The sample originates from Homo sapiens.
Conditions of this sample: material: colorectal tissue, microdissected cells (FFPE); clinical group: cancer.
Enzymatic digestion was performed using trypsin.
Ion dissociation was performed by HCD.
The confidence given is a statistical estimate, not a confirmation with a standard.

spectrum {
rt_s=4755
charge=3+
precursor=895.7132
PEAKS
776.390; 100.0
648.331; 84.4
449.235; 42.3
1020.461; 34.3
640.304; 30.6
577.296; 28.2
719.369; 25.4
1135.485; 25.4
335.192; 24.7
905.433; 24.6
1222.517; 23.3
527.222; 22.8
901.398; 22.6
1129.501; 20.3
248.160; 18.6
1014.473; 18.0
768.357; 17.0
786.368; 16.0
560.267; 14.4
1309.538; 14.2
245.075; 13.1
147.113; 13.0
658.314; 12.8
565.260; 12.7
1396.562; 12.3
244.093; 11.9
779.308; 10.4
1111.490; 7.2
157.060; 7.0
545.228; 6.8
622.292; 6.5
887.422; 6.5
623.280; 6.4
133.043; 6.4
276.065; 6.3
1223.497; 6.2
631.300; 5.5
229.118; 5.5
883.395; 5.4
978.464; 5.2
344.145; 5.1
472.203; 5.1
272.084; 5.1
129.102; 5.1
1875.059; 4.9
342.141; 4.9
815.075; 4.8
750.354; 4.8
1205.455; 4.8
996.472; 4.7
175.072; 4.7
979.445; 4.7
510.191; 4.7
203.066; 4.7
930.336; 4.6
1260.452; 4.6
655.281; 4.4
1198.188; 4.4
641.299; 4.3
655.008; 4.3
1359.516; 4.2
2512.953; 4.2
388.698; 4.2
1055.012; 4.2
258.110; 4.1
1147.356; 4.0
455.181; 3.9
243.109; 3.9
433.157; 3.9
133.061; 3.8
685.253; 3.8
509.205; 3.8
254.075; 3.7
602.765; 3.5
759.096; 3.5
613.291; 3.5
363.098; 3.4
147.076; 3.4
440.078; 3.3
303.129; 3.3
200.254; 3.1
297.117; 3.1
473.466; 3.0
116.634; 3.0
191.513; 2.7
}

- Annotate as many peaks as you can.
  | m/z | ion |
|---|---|
| 147.113 | y1 +K |
| 248.160 | y2 +T |
| 335.192 | y3 +S |
| 449.235 | y4 +N |
| 577.296 | y5 +Q |
| 648.331 | y6 +A |
| 719.369 | y7 +A |
| 776.390 | y8 +G |
| 388.698 | y8++ |
| 905.433 | y9 +E |
| 1020.461 | y10 +D |
| 1135.485 | y11 +D |
| 1222.517 | y12 +S |
| 1309.538 | y13 +S |
| 655.281 | y13++ |
| 303.129 | b4 |
| 545.228 | b7 +GGQ |
| 658.314 | b8 +L |
| 786.368 | b9 +Q |
| 901.398 | b10 +D |
| 1014.473 | b11 +L |
| 1129.501 | b12 +D |
| 129.102 | y1-H2O |
| 560.267 | y5-NH3 |
| 631.300 | y6-NH3 |
| 887.422 | y9-H2O |
| 342.141 | b5-H2O |
| 527.222 | b7-H2O |
| 640.304 | b8-H2O |
| 768.357 | b9-H2O |
| 883.395 | b10-H2O |
| 996.472 | b11-H2O |
| 1111.490 | b12-H2O |
| 147.076 | int SS-CO |
| 157.060 | int SS-H2O |
| 175.072 | int SS |
| 203.066 | int SD |
| 229.118 | int DL |
| 243.109 | int QN |
| 244.093 | int QD |
| 245.075 | int DE |
| 258.110 | int EGA |
| 276.065 | int DC[Carbamidomethyl] |
| 344.145 | int DLD |
| 363.098 | int DC[Carbamidomethyl]S |
| 472.203 | int QDLD |
| 133.043 | imm. C(cam) |

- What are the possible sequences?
    GTGSGGQLQDLDC[Carbamidomethyl]SSSDDEGAAQNSTK - high